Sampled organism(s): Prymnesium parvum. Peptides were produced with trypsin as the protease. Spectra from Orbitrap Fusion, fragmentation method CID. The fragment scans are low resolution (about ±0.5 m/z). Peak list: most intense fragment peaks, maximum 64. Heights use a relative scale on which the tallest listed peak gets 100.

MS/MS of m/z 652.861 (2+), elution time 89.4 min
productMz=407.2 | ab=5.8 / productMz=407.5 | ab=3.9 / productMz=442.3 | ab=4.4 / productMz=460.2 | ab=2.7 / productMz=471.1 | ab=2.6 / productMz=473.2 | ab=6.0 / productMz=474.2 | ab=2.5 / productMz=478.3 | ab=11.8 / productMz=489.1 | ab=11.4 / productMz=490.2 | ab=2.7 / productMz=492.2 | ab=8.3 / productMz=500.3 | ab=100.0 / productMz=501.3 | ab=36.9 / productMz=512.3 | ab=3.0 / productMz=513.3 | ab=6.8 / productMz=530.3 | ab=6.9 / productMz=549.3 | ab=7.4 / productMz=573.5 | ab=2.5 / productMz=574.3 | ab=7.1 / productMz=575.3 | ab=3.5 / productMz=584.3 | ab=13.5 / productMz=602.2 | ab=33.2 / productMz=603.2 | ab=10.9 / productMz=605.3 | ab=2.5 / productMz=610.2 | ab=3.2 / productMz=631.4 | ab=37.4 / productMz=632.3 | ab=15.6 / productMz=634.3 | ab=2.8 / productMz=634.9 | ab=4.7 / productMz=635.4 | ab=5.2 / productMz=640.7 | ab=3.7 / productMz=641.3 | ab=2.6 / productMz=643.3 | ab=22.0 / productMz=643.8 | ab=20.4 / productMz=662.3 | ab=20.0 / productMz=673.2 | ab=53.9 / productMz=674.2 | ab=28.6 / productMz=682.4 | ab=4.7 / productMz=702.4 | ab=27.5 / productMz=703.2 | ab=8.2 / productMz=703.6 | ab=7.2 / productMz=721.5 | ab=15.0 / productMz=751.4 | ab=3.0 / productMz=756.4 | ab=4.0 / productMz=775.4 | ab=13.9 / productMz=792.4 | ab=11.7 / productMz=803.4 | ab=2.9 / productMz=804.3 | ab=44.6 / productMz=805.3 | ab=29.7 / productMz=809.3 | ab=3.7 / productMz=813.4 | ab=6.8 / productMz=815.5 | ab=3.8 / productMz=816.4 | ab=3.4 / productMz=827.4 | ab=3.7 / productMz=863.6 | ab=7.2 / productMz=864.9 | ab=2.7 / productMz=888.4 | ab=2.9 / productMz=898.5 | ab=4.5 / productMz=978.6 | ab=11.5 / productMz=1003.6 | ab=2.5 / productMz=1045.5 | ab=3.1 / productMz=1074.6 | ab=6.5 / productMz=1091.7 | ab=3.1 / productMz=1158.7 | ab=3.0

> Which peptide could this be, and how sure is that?
AAALDAAATAAFLK
Match confidence: almost certain

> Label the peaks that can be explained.
y(3)+ 407.2
b(5)+ 442.3
y(4)+ 478.3
b(6)+ 513.3
y(5)+ 549.3
b(7)+ 584.3
precursor-H2O++ 643.8
y(7)+ 721.5
b(9)+ 756.4
y(8)-NH3+ 775.4
y(8)+ 792.4
b(10)+ 827.4
y(9)+ 863.6
b(11)+ 898.5
y(10)+ 978.6
b(12)+ 1045.5
y(11)-NH3+ 1074.6
y(11)+ 1091.7
b(13)+ 1158.7

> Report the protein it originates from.
PPM-type phosphatase domain-containing protein (AB1Y20_019326, A0AB34JUR5), residues 146 to 159.